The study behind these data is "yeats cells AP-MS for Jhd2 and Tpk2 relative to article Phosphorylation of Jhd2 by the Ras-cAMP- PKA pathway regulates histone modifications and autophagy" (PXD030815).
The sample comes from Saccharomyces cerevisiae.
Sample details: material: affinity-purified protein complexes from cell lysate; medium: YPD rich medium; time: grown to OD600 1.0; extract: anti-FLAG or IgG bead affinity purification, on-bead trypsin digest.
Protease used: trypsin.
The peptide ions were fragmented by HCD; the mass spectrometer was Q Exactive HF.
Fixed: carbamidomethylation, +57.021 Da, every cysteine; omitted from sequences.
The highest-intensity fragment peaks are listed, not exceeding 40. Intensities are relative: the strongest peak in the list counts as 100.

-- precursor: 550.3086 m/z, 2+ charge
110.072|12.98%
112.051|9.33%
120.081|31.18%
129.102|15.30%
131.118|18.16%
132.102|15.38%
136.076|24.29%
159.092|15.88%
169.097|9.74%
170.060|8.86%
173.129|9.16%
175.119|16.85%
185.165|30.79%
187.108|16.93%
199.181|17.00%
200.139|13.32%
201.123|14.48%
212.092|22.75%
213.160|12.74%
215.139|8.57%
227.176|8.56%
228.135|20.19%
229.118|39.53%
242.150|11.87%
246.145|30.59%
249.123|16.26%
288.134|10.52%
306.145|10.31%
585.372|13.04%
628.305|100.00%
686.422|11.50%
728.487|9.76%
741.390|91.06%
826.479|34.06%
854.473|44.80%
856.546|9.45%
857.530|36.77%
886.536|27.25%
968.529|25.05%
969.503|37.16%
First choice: IRNEDLLNL, secure, 99%
PTMs: none
Formula: C47H82N14O16
Mass error: -0.6 ppm
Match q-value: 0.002
From protein: Cysteine--tRNA ligase (YNL247W, P53852)
Residues: 639-647
Protein's organism: Saccharomyces cerevisiae
Measured neutral mass: 1098.603 Da
Order not fixed by the main ion series: I1-D5
Assigned peaks:
m/z 628.305: b5
m/z 741.390: b6
m/z 854.473: b7
m/z 229.118: y2-NH3
m/z 969.503: y8-NH3
m/z 826.479: a7
m/z 246.145: y2
m/z 228.135: y2-H2O
m/z 199.181: int LL-CO
m/z 132.102: y1
m/z 306.145: b5-NH3^2+
m/z 227.176: int LL